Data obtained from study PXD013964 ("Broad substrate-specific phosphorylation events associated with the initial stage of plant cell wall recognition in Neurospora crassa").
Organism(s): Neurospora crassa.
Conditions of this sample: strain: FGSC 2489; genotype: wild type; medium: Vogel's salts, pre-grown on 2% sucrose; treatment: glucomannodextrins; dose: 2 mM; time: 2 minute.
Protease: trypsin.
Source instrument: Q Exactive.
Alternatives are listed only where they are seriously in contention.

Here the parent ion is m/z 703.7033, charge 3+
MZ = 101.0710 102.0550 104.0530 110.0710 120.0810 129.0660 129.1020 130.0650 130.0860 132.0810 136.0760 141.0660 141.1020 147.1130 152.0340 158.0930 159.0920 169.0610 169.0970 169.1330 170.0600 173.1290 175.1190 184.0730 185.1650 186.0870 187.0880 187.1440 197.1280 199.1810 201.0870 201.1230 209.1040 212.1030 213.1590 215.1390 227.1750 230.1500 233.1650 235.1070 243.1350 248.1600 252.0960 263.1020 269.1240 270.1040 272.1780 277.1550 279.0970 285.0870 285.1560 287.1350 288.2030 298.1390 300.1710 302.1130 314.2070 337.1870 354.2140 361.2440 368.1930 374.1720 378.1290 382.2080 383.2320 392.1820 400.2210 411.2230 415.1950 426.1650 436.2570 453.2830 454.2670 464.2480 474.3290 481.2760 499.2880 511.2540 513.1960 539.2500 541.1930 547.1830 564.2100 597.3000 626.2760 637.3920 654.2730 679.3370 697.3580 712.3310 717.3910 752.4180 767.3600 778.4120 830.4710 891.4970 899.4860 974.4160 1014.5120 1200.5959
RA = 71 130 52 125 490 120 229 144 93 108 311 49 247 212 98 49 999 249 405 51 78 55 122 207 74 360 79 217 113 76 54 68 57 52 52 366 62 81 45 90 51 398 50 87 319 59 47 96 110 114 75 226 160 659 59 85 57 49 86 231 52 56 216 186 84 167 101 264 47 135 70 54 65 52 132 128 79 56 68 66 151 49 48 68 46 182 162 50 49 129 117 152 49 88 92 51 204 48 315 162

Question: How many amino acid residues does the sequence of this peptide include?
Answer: Peptide length = 18 residues.

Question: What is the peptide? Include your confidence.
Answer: GQTLVPAELWDFDYLITK (secure)

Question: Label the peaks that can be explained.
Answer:
147.1130 → y1
248.1600 → y2
361.2440 → y3
474.3290 → y4
637.3920 → y5
752.4180 → y6
899.4860 → y7
1014.5120 → y8
1200.5959 → y9
186.0870 → b2
287.1350 → b3
400.2210 → b4
499.2880 → b5
129.1020 → y1-H2O
130.0860 → y1-NH3
230.1500 → y2-H2O
169.0610 → b2-NH3
269.1240 → b3-H2O
382.2080 → b4-H2O
481.2760 → b5-H2O
778.4120 → b8-H2O
891.4970 → b9-H2O
158.0930 → a2
141.1020 → internal-PA-CO
169.0970 → internal-PA
169.1330 → internal-VP-CO
185.1650 → internal-LV-CO
187.1440 → internal-TL-CO
197.1280 → internal-VP
199.1810 → internal-LI-CO
201.0870 → internal-AE
213.1590 → internal-LV
215.1390 → internal-TL
227.1750 → internal-LI
235.1070 → internal-DF-CO
243.1350 → internal-EL
263.1020 → internal-DF
272.1780 → internal-LW-CO
277.1550 → internal-YL
279.0970 → internal-DY
298.1390 → internal-PAE
300.1710 → internal-LW
302.1130 → internal-WD
314.2070 → internal-TLV
378.1290 → internal-DFD
392.1820 → internal-DYL
411.2230 → internal-PAEL
415.1950 → internal-LWD
426.1650 → internal-FDY
539.2500 → internal-FDYL
541.1930 → internal-DFDY
564.2100 → internal-WDFD
597.3000 → internal-PAELW
712.3310 → internal-PAELWD
101.0710 → immonium Q
102.0550 → immonium E
120.0810 → immonium F
136.0760 → immonium Y
159.0920 → immonium W
187.0880 → b2 isotope